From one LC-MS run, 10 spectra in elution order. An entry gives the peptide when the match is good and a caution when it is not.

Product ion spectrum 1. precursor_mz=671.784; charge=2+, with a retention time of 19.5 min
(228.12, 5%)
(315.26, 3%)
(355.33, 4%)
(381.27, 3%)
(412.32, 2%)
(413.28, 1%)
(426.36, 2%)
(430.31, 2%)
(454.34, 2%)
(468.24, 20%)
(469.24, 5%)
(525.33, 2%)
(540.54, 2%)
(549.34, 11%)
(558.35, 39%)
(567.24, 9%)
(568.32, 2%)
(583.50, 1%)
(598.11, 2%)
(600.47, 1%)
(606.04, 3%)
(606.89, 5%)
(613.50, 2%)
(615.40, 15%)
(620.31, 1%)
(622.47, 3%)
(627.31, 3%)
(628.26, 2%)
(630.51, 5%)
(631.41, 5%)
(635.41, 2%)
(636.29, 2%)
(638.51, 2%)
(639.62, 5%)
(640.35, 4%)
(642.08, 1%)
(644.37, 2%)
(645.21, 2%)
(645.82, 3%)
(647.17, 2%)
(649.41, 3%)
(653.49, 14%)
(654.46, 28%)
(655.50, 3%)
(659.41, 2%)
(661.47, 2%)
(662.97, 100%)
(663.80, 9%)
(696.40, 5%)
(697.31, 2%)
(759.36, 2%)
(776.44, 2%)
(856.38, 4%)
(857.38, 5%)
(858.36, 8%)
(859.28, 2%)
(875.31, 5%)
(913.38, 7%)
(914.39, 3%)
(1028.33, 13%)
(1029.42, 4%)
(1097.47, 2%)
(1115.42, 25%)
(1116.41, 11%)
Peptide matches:
* INSN(deam)GC(cam)EVSM(ox)SK (prob. 99%)
Calculated monoisotopic mass: 1341.5541 Da
Matched intensity: 68%
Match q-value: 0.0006
Measured neutral mass: 1341.553 Da
Explained peaks: 662.97 -> prec-H2O^2+, 558.35 -> y10^2+, 1115.42 -> y10, 468.24 -> y4, 615.40 -> y11^2+, 1028.33 -> y9, 549.34 -> y5-H2O or y10-H2O^2+, 1116.41 -> y10 iso1, 567.24 -> y5, 858.36 -> b8-NH3, 913.38 -> y8, 696.40 -> y6, 857.38 -> b8-H2O, 228.12 -> b2, 875.31 -> b8, 1029.42 -> y9 iso1, 856.38 -> y7, 315.26 -> b3, 914.39 -> y8 iso1, 381.27 -> y3, 1097.47 -> y10-H2O, 859.28 -> b8-NH3 iso1, 430.31 -> b4, 568.32 -> y5 iso1, 697.31 -> y6 iso1

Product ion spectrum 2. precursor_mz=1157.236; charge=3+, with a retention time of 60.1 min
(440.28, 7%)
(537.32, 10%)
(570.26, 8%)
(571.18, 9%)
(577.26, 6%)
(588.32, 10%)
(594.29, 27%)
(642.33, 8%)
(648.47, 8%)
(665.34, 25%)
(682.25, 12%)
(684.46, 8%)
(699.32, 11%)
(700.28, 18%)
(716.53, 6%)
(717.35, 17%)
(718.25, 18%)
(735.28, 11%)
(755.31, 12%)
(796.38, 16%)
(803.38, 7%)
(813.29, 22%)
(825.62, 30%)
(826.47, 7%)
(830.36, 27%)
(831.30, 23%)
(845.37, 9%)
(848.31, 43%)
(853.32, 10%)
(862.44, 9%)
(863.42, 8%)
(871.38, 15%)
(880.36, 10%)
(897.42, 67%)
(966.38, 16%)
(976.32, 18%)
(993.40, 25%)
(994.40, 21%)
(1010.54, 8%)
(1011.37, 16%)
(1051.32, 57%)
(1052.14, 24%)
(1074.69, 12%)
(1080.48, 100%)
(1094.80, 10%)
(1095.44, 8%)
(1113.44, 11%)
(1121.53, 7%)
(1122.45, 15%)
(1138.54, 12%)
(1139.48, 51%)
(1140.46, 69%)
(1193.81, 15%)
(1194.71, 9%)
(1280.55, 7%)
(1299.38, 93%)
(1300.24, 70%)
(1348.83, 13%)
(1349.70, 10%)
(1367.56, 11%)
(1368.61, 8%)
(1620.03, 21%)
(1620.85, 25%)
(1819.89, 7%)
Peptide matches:
* TQPETSQVPNPTSPPASVPNASPSATSQSPVHNR picked at isotope +2 (prob. 45%)
* TQPETSQVPN(deam)PTSPPASVPNASPSATSQSPVHNR picked at isotope +1 (prob. 10%)
A deamidated peptide is hard to tell from a heavier isotope of the unmodified one.
Measured neutral mass: 3468.686 Da (M+2 peak)
Explained peaks, assuming the first: 1080.48 -> y32^3+, 1299.38 -> y26^2+, 1051.32 -> y21^2+ or b21^2+, 825.62 -> y16^2+, 1620.03 -> y32^2+, 796.38 -> y24^3+, 871.38 -> b8, 1193.81 -> y24^2+, 1348.83 -> y27^2+, 755.31 -> b7-NH3, 1367.56 -> b13 or y13, 853.32 -> b8-H2O, 1094.80 -> y22^2+ or b22^2+

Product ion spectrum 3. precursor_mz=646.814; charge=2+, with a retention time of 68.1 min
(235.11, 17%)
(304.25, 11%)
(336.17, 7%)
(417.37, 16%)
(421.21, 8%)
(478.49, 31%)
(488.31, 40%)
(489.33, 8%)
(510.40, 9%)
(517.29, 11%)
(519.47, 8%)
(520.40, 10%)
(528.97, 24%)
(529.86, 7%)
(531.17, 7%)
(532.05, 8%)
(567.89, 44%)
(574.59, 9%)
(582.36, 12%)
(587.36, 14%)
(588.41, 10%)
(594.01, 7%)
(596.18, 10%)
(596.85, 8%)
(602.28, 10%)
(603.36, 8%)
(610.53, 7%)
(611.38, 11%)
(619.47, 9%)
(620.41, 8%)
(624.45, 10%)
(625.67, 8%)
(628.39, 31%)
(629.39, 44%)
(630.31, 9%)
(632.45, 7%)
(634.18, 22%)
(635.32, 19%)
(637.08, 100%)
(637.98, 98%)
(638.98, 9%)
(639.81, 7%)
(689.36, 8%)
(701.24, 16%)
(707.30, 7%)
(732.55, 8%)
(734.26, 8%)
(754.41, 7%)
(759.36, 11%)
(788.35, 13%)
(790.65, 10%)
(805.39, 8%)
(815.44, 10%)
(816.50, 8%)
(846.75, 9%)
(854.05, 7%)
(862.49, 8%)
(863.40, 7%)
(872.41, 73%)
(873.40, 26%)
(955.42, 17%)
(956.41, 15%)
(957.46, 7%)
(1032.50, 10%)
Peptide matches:
* TGN(deam)FGNNVALER (prob. 95%)
Calculated monoisotopic mass: 1291.6157 Da
Matched intensity: 32%
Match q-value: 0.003
Measured neutral mass: 1291.613 Da
Explained peaks: 872.41 -> y8, 567.89 -> y10^2+, 488.31 -> y4, 478.49 -> b5, 873.40 -> y8 iso1, 701.24 -> y6, 417.37 -> y3, 587.36 -> y5, 788.35 -> b8-NH3, 304.25 -> y2, 815.44 -> y7, 510.40 -> y9^2+, 489.33 -> y4 iso1, 805.39 -> b8, 689.36 -> b7-NH3, 421.21 -> b4

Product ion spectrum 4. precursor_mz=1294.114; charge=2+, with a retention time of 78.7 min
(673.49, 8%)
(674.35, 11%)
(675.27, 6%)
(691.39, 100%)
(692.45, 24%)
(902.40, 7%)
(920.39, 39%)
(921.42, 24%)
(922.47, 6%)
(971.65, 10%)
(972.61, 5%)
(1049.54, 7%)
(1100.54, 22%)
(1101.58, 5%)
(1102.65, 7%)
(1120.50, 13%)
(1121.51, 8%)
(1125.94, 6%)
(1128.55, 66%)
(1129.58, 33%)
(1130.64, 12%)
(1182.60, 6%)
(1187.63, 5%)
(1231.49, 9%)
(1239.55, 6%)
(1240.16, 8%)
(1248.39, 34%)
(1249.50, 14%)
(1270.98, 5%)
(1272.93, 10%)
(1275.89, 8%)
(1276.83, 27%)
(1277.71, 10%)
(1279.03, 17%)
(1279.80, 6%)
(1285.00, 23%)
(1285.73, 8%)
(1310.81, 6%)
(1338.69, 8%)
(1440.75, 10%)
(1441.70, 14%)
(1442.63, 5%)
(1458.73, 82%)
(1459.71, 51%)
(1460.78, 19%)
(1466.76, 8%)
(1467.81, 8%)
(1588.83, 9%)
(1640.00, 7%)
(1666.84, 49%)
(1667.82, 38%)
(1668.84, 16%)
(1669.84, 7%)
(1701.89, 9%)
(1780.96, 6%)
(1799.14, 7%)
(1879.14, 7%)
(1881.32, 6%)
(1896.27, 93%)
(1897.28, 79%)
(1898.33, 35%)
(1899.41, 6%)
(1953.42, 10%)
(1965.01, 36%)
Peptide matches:
* GRPVVGC(cam)C(cam)IEPIQAEGGDNFASPR picked at isotope +1 (prob. 90%)
Calculated monoisotopic mass: 2585.2115 Da
Matched intensity: 57%
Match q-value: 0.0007
Measured neutral mass: 2586.213 Da (M+1 peak)
Explained peaks: 691.39 -> y6, 1458.73 -> y14, 1128.55 -> b10, 1459.71 -> y14 iso1, 1666.84 -> b15, 920.39 -> y9, 1667.82 -> b15 iso1, 1248.39 -> y12, 1129.58 -> b10 iso1, 692.45 -> y6 iso1, 921.42 -> y9 iso1, 1100.54 -> a10, 1441.70 -> y14-NH3, 1249.50 -> y12 iso1, 1120.50 -> y11, 674.35 -> y6-NH3, 971.65 -> a9, 1440.75 -> y14-H2O, 1231.49 -> y12-NH3, 1467.81 -> b13 iso1, 1121.51 -> y11 iso1, 1466.76 -> b13, 1338.69 -> b12, 1102.65 -> y11-H2O, 1049.54 -> y10, 902.40 -> y9-H2O, 675.27 -> y6-NH3 iso1, 1780.96 -> b17, 1442.63 -> y14-NH3 iso1

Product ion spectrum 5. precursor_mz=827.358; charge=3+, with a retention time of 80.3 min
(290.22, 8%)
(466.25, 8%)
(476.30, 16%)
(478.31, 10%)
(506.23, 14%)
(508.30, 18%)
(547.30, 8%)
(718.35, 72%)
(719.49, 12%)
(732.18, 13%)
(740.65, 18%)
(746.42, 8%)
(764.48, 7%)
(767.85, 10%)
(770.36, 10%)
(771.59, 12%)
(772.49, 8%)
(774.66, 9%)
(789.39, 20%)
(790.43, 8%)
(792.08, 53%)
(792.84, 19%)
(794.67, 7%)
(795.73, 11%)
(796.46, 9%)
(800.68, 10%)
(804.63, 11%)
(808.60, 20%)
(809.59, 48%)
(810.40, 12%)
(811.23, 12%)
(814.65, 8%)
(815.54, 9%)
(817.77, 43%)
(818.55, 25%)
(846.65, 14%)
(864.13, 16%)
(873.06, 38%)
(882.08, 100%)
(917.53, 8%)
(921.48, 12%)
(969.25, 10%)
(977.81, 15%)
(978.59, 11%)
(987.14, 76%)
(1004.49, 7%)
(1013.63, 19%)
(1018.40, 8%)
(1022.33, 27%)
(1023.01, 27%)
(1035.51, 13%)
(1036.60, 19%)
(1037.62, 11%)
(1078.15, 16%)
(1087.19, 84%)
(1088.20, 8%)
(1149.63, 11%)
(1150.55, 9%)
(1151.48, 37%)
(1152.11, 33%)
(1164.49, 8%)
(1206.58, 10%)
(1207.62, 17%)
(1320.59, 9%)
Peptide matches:
* TTN(deam)GDNALTEGTEEEKAPIAEEC(cam) (prob. 75%)
* TTNGDN(deam)ALTEGTEEEKAPIAEEC(cam) (prob. 15%)
Positional isomers that this scan does not fully resolve.
Measured neutral mass: 2479.052 Da
Explained peaks, assuming the first: 882.08 -> b17^2+, 1087.19 -> b21^2+, 987.14 -> b19^2+, 718.35 -> y6, 873.06 -> b17-H2O^2+, 1151.48 -> b22^2+, 789.39 -> y7, 1013.63 -> b20-H2O^2+, 508.30 -> y4, 1078.15 -> b21-H2O^2+, 846.65 -> b16^2+, 732.18 -> y13^2+, 719.49 -> y6 iso1, 921.48 -> b18-H2O^2+, 770.36 -> b8-H2O, 796.46 -> y14^2+, 790.43 -> y7 iso1, 1018.40 -> b10, 917.53 -> y8

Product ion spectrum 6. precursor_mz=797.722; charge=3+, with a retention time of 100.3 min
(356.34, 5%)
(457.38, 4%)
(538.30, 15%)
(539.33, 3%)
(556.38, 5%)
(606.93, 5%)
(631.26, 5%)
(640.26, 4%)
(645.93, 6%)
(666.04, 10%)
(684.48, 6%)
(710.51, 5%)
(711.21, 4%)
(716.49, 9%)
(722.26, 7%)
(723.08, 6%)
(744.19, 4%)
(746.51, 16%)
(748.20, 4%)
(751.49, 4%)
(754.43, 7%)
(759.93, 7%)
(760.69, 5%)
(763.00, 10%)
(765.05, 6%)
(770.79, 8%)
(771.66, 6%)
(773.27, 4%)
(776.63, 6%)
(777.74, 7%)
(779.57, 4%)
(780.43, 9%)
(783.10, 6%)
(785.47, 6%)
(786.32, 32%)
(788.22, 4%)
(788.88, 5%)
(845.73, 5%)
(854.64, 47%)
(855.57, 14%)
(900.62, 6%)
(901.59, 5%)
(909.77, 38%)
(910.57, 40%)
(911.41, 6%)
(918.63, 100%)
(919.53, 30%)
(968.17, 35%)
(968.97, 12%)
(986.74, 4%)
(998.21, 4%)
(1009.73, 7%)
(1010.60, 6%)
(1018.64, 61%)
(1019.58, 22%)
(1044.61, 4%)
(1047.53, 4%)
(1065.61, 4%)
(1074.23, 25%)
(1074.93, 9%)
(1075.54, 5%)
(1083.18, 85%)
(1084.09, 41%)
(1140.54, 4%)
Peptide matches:
* LLETVQDTGNYLQN(deam)GLHEM(ox)AK (prob. 80%)
* LLETVQDTGNYLQ(deam)NGLHEM(ox)AK (prob. 5%)
Positional isomers that this scan does not fully resolve.
From protein: (S)-3-amino-2-methylpropionate transaminase (CGI_10025808, K1QXS3)
Protein positions: 346-366
Measured neutral mass: 2390.144 Da
Explained peaks, assuming the first: 918.63 -> y16^2+, 1083.18 -> y19^2+, 1018.64 -> y18^2+, 854.64 -> y15^2+, 968.17 -> y17^2+, 1074.23 -> y19-H2O^2+, 746.51 -> y13^2+, 538.30 -> b5-H2O, 716.49 -> y19-H2O^3+, 900.62 -> b8, 684.48 -> b6, 556.38 -> b5, 631.26 -> y5, 356.34 -> b3, 457.38 -> b4, 1044.61 -> y9, 539.33 -> b5-H2O iso1

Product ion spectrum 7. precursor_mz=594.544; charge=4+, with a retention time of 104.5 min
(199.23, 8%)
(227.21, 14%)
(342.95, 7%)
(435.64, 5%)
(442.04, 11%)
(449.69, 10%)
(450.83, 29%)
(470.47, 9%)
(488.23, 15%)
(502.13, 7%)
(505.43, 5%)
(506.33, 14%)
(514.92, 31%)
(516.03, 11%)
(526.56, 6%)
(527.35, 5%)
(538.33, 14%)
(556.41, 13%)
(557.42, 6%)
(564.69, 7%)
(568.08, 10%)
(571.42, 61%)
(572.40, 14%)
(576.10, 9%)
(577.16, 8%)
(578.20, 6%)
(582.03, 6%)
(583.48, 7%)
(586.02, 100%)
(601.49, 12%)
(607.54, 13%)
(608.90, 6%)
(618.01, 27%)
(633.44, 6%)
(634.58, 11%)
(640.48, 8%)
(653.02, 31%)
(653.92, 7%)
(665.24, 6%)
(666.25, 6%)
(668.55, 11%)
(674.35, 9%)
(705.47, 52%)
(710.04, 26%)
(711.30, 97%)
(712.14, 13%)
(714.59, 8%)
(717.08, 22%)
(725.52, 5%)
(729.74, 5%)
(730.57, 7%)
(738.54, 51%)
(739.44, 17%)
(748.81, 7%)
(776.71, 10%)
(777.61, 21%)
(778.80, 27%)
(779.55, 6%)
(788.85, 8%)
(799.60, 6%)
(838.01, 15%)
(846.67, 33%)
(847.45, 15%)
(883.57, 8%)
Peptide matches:
* LLETVQDTGNYLQN(deam)GLHEMAK (prob. 75%)
Measured neutral mass: 2374.147 Da
Explained peaks: 571.42 -> y10^2+, 738.54 -> y13^2+ or b13^2+, 846.67 -> y15^2+, 653.02 -> y11^2+, 514.92 -> y9^2+, 450.83 -> y8^2+ or b8^2+, 618.01 -> b11^2+, 710.04 -> y12^2+, 538.33 -> b5-H2O, 227.21 -> b2, 607.54 -> y16^3+, 556.41 -> b5, 674.35 -> b12^2+ or y18^3+, 788.85 -> y14^2+, 199.23 -> a2, 557.42 -> b5 iso1, 799.60 -> b7, 608.90 -> b11-H2O^2+

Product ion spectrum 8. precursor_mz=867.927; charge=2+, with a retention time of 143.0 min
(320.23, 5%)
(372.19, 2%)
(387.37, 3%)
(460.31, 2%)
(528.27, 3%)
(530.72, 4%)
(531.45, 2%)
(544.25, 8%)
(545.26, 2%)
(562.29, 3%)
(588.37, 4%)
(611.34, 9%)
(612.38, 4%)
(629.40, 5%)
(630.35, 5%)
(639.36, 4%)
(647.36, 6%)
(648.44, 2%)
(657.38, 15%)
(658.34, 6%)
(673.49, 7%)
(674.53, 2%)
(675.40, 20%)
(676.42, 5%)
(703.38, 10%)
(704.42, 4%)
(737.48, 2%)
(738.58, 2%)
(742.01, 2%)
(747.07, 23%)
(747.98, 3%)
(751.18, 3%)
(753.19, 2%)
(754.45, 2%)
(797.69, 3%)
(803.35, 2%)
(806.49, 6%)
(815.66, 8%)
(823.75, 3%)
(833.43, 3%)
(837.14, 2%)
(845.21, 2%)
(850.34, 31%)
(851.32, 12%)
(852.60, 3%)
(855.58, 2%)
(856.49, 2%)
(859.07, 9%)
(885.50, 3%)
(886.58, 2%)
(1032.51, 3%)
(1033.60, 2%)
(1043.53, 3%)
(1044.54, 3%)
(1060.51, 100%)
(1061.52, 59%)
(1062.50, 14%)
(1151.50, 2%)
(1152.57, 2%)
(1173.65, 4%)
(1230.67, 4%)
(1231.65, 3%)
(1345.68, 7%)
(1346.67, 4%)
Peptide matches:
* ELFN(deam)GIPIFDQNGNR (prob. 95%)
Calculated monoisotopic mass: 1733.8373 Da
Matched intensity: 74%
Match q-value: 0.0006
Measured neutral mass: 1733.839 Da
Explained peaks: 1060.51 -> y9, 1061.52 -> y9 iso1, 850.34 -> y7, 747.07 -> y13^2+, 675.40 -> b6, 657.38 -> b6-H2O, 851.32 -> y7 iso1, 703.38 -> y6, 859.07 -> prec-H2O^2+, 544.25 -> b5-H2O, 673.49 -> y12^2+, 1345.68 -> y12, 647.36 -> a6, 676.42 -> b6 iso1, 1230.67 -> y11, 704.42 -> y6 iso1, 588.37 -> y5, 1173.65 -> y10, 1346.67 -> y12 iso1, 1043.53 -> y9-NH3, 1231.65 -> y11 iso1, 1032.51 -> b9, 885.50 -> b8, 1044.54 -> y9-NH3 iso1, 833.43 -> y7-NH3, 562.29 -> b5, 460.31 -> y4, 372.19 -> b3-H2O, 754.45 -> b7-H2O

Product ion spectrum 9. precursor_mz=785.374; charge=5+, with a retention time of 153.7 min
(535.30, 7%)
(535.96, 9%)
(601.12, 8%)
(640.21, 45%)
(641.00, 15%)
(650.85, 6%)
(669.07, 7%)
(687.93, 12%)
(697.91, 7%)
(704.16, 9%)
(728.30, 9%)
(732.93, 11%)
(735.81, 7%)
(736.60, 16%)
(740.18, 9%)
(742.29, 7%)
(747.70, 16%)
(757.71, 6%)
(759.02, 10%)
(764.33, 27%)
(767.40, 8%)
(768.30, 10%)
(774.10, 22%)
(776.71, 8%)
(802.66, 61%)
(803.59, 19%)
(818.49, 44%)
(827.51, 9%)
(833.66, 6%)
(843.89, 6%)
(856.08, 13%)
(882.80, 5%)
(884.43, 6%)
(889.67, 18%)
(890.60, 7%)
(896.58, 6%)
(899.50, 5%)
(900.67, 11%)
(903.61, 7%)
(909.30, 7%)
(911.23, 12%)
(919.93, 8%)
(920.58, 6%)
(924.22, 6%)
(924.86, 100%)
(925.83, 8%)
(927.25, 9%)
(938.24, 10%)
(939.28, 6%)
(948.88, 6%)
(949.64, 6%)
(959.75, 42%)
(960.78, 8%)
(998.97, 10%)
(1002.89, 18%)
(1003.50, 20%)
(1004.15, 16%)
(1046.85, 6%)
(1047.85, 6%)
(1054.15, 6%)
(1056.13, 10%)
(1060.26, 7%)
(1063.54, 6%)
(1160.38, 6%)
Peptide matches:
* GGLPPSEEELTSC(cam)LYNKEPGC(cam)PDLTVLSFSGAFHGR picked at isotope +1 (prob. 80%)
Measured neutral mass: 3921.834 Da (M+1 peak)
Explained peaks: 802.66 -> y15^2+, 640.21 -> y18^3+ or y12^2+, 818.49 -> y22^3+, 959.75 -> y18^2+, 1002.89 -> b18^2+, 856.08 -> y23^3+, 911.23 -> y17^2+, 767.40 -> b8, 896.58 -> b9

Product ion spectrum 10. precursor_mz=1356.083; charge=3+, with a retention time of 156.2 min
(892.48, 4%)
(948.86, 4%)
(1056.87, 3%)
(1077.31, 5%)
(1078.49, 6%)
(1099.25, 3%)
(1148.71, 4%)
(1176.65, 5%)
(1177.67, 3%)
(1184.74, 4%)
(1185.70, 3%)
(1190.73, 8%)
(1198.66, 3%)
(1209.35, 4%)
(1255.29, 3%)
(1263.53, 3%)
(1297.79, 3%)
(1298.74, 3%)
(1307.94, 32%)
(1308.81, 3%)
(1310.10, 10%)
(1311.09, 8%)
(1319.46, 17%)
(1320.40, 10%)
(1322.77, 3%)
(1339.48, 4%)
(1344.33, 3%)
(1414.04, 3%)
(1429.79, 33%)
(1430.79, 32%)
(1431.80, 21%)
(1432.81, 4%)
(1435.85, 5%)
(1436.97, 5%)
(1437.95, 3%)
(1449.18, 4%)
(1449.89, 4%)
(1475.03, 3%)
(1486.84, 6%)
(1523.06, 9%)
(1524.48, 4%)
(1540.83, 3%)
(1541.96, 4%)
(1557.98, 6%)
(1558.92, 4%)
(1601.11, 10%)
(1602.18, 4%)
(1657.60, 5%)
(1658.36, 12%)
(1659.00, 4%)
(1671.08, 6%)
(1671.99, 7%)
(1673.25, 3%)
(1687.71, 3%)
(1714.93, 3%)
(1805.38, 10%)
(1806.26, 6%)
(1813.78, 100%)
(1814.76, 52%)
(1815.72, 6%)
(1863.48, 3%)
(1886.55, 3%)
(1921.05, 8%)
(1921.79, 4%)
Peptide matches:
* QVNVPTINGVFGILPQHVPTLAVLQPGVVSVVVN(deam)DSETK (prob. 55%)
* QVNVPTINGVFGILPQ(deam)HVPTLAVLQPGVVSVVVNDSETK (prob. 25%)
* QVNVPTINGVFGILPQHVPTLAVLQ(deam)PGVVSVVVNDSETK (prob. 10%)
Positional isomers that this scan does not fully resolve.
From protein: ATP synthase subunit delta, mitochondrial (CGI_10004572, K1PQJ9)
Protein positions: 57-95
Measured neutral mass: 4065.227 Da
Explained peaks, assuming the first: 1813.78 -> y35^2+, 1307.94 -> y25^2+, 1658.36 -> y32^2+, 1310.10 -> b25-H2O^2+ or b25-NH3^2+, 1601.11 -> y31^2+, 1805.38 -> y35-NH3^2+, 1523.06 -> y29^2+, 1671.99 -> y16, 1078.49 -> y10, 1077.31 -> y21^2+, 1148.71 -> b22^2+, 892.48 -> y8, 1540.83 -> y15-H2O, 1322.77 -> b13-NH3

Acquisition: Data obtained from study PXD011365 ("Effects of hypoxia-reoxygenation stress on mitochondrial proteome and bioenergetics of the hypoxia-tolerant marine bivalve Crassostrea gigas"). Source organism: Magallana gigas. Sample conditions: material: gill mitochondria; extract: phosphoprotein-enriched mitochondrial proteins. Protease: trypsin. MS/MS fragmentation: CID. Fragments were measured at unit resolution, so match them within 0.5 m/z.